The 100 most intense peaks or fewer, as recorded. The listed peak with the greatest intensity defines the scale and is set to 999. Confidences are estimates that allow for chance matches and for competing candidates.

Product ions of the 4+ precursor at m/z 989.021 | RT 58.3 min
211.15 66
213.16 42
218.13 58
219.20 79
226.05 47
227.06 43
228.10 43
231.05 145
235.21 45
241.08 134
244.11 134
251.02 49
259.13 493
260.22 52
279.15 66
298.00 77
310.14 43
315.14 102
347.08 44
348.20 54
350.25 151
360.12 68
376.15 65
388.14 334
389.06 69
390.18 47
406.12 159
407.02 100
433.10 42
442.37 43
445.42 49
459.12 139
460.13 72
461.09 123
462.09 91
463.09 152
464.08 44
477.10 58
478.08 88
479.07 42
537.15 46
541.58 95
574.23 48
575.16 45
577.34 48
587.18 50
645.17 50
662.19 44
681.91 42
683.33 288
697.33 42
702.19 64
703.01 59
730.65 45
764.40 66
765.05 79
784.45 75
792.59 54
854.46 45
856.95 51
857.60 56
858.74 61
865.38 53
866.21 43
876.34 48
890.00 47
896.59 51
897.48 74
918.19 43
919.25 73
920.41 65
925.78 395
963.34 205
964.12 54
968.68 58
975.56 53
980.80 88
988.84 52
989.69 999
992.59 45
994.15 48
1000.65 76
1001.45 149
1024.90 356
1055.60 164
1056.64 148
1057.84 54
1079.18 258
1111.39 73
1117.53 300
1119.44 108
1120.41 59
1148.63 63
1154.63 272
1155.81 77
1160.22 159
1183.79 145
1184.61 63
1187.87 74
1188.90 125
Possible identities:
1) EEFAQDYALISLQAHTMYEGKYPLVSALSRPLIAK (confidence 0.99)
Mods: none; Chemical formula: C181H282N44O53S; Theoretical neutral mass: 3952.0445 Da; Share of listed intensity explained: 24%; Backbone bonds with an ion: 11 of 34; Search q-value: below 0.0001; Taxon: Bacillus subtilis; Order not fixed by the main ion series: Q5-A14, H15-L24, R30-I33, A34-K35
Fragment assignments: y2 218.13, a2 231.05, b2-H2O 241.08, b2 259.13, b3-H2O 388.14, b3-H2O M+1 389.06, b3 406.12, b4-H2O 459.12, b4 477.10, b5-H2O 587.18, y6 697.33, b6-H2O 702.19, y7 784.45, y8 897.48, y9 968.68, y10 1055.60, y11 1154.63, y11 M+1 1155.81, y21(2+) 1187.87

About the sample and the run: Species sampled: Bacillus subtilis subsp. subtilis NCIB 3610 = ATCC 6051 = DSM 10. Recorded for this sample: strain: NCIB 3610; material: pellicle biofilm cells; time: 32 h. Peptides were produced with trypsin as the protease. MS2 fragmentation method: HCD. The fragment scans are low resolution (about ±0.5 m/z).